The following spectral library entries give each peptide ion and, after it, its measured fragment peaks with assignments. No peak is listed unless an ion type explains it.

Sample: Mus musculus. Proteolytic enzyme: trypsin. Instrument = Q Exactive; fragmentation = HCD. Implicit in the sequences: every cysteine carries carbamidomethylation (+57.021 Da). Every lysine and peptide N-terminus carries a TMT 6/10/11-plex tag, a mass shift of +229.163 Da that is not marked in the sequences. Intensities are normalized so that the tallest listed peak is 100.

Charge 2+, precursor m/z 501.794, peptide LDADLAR
{"mz": 112.087, "int": 7} [imm R-NH3],
{"mz": 158.092, "int": 5} [y1-NH3],
{"mz": 175.119, "int": 14} [y1],
{"mz": 229.130, "int": 12} [y2-NH3],
{"mz": 230.171, "int": 41} [whole tag],
{"mz": 246.156, "int": 4} [y2],
{"mz": 315.260, "int": 15} [a1],
{"mz": 342.214, "int": 5} [y3-NH3],
{"mz": 343.255, "int": 14} [b1],
{"mz": 359.240, "int": 100} [y3],
{"mz": 529.319, "int": 8} [b3],
{"mz": 644.346, "int": 97} [b4],
{"mz": 757.433, "int": 3} [b5]
How sure: probable

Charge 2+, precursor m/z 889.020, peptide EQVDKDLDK
{"mz": 230.170, "int": 94} [whole tag],
{"mz": 331.218, "int": 11} [a1],
{"mz": 359.213, "int": 17} [b1],
{"mz": 376.276, "int": 100} [y1],
{"mz": 473.292, "int": 7} [y2-H2O],
{"mz": 487.272, "int": 17} [b2],
{"mz": 491.304, "int": 8} [y2],
{"mz": 538.840, "int": 27} [y5 2+],
{"mz": 558.344, "int": 5} [a3],
{"mz": 586.340, "int": 5} [b3],
{"mz": 587.331, "int": 18} [b6 2+],
{"mz": 604.388, "int": 29} [y3],
{"mz": 701.366, "int": 34} [b4],
{"mz": 719.414, "int": 5} [y4],
{"mz": 880.016, "int": 5} [p-H2O 2+],
{"mz": 880.518, "int": 6} [p-H2O 2+ M+1],
{"mz": 1076.676, "int": 11} [y5],
{"mz": 1173.654, "int": 15} [b6],
{"mz": 1401.761, "int": 24} [b8]
How sure: confident

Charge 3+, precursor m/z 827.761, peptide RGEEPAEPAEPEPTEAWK
{"mz": 141.102, "int": 23} [internal PA-CO],
{"mz": 169.097, "int": 37} [internal PA],
{"mz": 171.113, "int": 18} [internal PT-CO],
{"mz": 181.097, "int": 26} [internal PT-H2O],
{"mz": 199.108, "int": 50} [internal PT],
{"mz": 227.103, "int": 32} [internal EP],
{"mz": 230.170, "int": 86} [whole tag],
{"mz": 298.140, "int": 29} [internal EPA],
{"mz": 351.193, "int": 16} [b4 2+],
{"mz": 376.276, "int": 100} [y1],
{"mz": 399.720, "int": 20} [b5 2+],
{"mz": 435.238, "int": 23} [b6 2+],
{"mz": 480.772, "int": 13} [y6 2+],
{"mz": 499.759, "int": 40} [b7 2+],
{"mz": 548.286, "int": 35} [b8 2+],
{"mz": 562.356, "int": 76} [y2],
{"mz": 572.336, "int": 16} [b3],
{"mz": 583.805, "int": 25} [b9 2+],
{"mz": 633.393, "int": 59} [y3],
{"mz": 648.327, "int": 18} [b10 2+],
{"mz": 684.353, "int": 18} [b4-NH3],
{"mz": 701.378, "int": 30} [b4],
{"mz": 762.437, "int": 25} [y4],
{"mz": 863.481, "int": 16} [y5],
{"mz": 960.536, "int": 44} [y6],
{"mz": 970.518, "int": 21} [a7],
{"mz": 998.510, "int": 43} [b7],
{"mz": 1186.631, "int": 17} [y8]
How sure: confident

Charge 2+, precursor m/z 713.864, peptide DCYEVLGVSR
{"mz": 112.087, "int": 20} [imm R-NH3],
{"mz": 158.093, "int": 43} [y1-NH3],
{"mz": 175.119, "int": 100} [y1],
{"mz": 230.170, "int": 96} [whole tag],
{"mz": 245.125, "int": 22} [y2-NH3],
{"mz": 345.198, "int": 44} [b1],
{"mz": 477.234, "int": 13} [a2],
{"mz": 505.228, "int": 23} [b2],
{"mz": 630.394, "int": 24} [y6],
{"mz": 668.292, "int": 20} [b3],
{"mz": 769.340, "int": 13} [a4],
{"mz": 797.335, "int": 72} [b4],
{"mz": 896.403, "int": 45} [b5],
{"mz": 1082.531, "int": 30} [y9]
How sure: confident

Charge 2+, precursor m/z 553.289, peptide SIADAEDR
{"mz": 102.055, "int": 6} [imm E],
{"mz": 112.087, "int": 10} [imm R-NH3],
{"mz": 158.092, "int": 22} [y1-NH3],
{"mz": 175.119, "int": 100} [y1],
{"mz": 230.170, "int": 40} [whole tag],
{"mz": 273.119, "int": 10} [y2-NH3],
{"mz": 290.146, "int": 39} [y2],
{"mz": 317.202, "int": 17} [b1],
{"mz": 430.286, "int": 13} [b2],
{"mz": 490.225, "int": 33} [y4],
{"mz": 501.323, "int": 9} [b3],
{"mz": 616.350, "int": 49} [b4],
{"mz": 687.387, "int": 11} [b5],
{"mz": 816.432, "int": 7} [b6]
How sure: confident